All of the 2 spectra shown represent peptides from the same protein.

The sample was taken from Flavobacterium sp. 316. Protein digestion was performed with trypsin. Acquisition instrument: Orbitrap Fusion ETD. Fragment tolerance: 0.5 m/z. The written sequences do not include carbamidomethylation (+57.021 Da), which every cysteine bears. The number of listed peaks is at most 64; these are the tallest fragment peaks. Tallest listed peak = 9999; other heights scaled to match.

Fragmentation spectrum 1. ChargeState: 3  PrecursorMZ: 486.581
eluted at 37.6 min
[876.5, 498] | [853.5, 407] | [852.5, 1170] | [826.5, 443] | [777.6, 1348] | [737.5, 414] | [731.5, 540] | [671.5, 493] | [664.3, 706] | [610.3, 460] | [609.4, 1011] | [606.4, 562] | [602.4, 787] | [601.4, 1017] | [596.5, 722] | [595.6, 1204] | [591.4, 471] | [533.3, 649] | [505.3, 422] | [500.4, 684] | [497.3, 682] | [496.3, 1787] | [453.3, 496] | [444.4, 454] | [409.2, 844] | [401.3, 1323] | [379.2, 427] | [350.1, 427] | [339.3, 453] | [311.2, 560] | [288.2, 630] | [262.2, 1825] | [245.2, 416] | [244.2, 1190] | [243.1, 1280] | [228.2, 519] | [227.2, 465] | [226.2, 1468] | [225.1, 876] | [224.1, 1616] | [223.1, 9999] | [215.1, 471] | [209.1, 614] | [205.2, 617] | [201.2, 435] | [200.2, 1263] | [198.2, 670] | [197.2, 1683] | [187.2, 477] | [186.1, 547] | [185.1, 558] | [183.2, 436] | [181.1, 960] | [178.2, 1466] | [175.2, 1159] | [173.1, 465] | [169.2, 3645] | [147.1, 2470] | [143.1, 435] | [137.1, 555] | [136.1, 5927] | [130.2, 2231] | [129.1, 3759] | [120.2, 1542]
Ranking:
1) SYQNIDKLSFDK (firm, 99%)
Ion assignments:
mz,ion
120.2,immonium F
129.1,y1-H2O
136.1,immonium Y
147.1,y1
205.2,y3²⁺
223.1,a2
262.2,y2
379.2,b3
409.2,y3
496.3,y4
497.3,y4 isotope
591.4,y5-H2O
606.4,b5
609.4,y5
610.3,y5 isotope
737.5,y6
852.5,y7
853.5,y7 isotope

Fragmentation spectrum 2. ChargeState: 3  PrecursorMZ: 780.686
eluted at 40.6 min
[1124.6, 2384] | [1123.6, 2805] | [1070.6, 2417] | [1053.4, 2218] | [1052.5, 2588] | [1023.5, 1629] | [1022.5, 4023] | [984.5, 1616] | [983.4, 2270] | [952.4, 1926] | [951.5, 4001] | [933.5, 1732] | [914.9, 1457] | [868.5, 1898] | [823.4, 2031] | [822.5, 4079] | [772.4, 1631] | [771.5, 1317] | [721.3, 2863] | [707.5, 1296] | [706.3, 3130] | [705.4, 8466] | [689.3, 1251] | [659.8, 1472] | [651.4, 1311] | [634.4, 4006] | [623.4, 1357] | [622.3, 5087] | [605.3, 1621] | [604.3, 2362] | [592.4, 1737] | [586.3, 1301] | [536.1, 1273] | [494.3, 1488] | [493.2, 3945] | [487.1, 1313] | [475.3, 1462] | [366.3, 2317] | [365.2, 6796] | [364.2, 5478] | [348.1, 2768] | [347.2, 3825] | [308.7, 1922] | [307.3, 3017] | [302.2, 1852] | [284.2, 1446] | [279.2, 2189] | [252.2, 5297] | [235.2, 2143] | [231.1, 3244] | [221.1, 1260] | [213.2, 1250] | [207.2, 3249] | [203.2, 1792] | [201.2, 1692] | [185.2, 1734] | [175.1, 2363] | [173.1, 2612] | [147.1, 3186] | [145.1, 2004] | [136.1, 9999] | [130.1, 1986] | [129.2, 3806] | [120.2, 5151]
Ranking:
1) HNIPTAAYDSFTAETVEEGCK (firm, 99%)
Ion assignments:
mz,ion
120.2,immonium F
129.2,y1-H2O
136.1,immonium Y
147.1,y1
235.2,b2-NH3
252.2,b2
307.3,y2
347.2,b3-H2O or y3-NH3
364.2,y3
365.2,b3
366.3,b3 isotope
475.3,y4-H2O
493.2,y4
494.3,y4 isotope
536.1,b10²⁺
604.3,y5-H2O
622.3,y5
623.4,y5 isotope
634.4,b6
659.8,b12²⁺
705.4,b7
706.3,b7 isotope
721.3,y6
822.5,y7
823.4,y7 isotope
868.5,b8
933.5,y8-H2O
951.5,y8
952.4,y8 isotope
983.4,b9
984.5,b9 isotope
1022.5,y9
1023.5,y9 isotope
1052.5,b10-H2O
1070.6,b10
1123.6,y10
1124.6,y10 isotope

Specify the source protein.
Phosphoribosylamine--glycine ligase (purD, A0A444W1U9, Flavobacterium anhuiense).

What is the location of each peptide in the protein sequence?
HNIPTAAYDSFTAETVEEGCK (117-137), SYQNIDKLSFDK (401-412).

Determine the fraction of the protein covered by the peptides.
Sequence coverage is 8% (33 of 424 residues).